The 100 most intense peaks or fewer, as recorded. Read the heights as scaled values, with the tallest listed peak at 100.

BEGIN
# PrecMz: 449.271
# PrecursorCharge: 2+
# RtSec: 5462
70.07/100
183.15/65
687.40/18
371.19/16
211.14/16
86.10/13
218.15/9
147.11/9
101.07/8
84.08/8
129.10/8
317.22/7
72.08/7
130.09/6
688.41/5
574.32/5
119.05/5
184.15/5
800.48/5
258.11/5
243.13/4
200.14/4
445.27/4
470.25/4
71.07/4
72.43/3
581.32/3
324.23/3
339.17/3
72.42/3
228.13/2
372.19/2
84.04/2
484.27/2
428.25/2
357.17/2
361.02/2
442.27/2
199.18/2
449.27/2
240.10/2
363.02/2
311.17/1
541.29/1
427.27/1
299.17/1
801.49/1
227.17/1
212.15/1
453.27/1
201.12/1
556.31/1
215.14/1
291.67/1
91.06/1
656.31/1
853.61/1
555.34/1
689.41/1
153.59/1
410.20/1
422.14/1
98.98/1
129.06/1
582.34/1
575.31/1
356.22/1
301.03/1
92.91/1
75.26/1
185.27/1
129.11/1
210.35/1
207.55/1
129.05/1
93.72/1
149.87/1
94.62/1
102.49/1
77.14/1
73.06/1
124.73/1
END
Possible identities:
1. PILEQVAK 99%
Formula: C41H72N10O12
Monoisotopic mass: 896.5331 Da
Share of listed intensity explained: 89%
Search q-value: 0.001
Protein match: Chaperonin GroEL (groEL, A0A0K2G9S5)
Order not shown by the fragments: none
Ions assigned: immonium P (70.07) | immonium P 13C (71.07) | immonium V (72.08) | immonium E-H2O (84.04) | immonium K-NH3 (84.08) | immonium L/I (86.10) | immonium Q (101.07) | y1-H2O (129.10) | y1-NH3 (130.09) | y1 (147.11) | a2 (183.15) | a2 13C (184.15) | int IL-CO (199.18) | y2-H2O (200.14) | y2-NH3 (201.12) | b2 (211.14) | b2 13C (212.15) | int LE-CO (215.14) | y2 (218.15) | int IL (227.17) | int QV (228.13) | int EQ-H2O (240.10) | int LE (243.13) | int EQ (258.11) | int QVA (299.17) | y3 (317.22) | b3 (324.23) | int EQV-H2O (339.17) | int ILE (356.22) | int EQV (357.17) | int LEQ (371.19) | int LEQ 13C (372.19) | y4-NH3 (428.25) | y4 (445.27) | prec 2+ (449.27) | b4 (453.27) | int ILEQ (484.27) | y5-H2O (556.31) | y5 (574.32) | b5 (581.32) | y6 (687.40) | y6 13C (688.41) | y6 13C2 (689.41) | y7 (800.48) | y7 13C (801.49)

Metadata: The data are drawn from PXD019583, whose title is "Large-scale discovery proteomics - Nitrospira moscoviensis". The sample was prepared from Nitrospira moscoviensis. Sample conditions: run type: fraction series; strain: M-1; genome: NZ_CP011801.1; material: cells; medium: NOB mineral salts medium with nitrite; setting: membrane bioreactor, steady state; extract: soluble protein fraction, high pH reversed-phase fractionated; fraction: high pH fraction 5. Peptides were generated by digestion with trypsin. Instrument = Q Exactive.